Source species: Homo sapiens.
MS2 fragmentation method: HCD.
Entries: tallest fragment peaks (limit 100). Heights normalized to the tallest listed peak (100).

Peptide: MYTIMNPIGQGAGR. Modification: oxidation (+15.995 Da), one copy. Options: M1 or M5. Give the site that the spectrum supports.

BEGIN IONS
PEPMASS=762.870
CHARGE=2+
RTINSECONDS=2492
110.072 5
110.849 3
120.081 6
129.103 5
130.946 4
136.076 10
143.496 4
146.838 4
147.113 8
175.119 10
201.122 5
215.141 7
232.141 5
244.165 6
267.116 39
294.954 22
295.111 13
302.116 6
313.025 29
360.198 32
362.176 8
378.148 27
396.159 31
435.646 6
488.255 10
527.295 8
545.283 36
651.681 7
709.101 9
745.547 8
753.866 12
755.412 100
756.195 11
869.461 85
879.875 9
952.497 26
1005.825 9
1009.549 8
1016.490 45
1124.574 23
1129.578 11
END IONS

Modification at M5 explains b2 at 295.111, b3 at 396.159 and y10 at 1016.490; modification at M1 does not. Site = M5; peptide = MYTIM[+15.9949]NPIGQGAGR.

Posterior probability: 0.99
Labelled peaks:
m/z 175.119: y1
m/z 232.141: y2
m/z 360.198: y4
m/z 488.255: y5
m/z 545.283: y6
m/z 755.412: y8
m/z 869.461: y9
m/z 1016.490: y10
m/z 1129.578: y11
m/z 295.111: b2
m/z 396.159: b3
m/z 952.497: y10-CH4SO
m/z 378.148: b3-H2O
m/z 267.116: a2
m/z 753.866: precursor-H2O++
m/z 362.176: TIM[+15.9949] internal
m/z 136.076: Imm-Y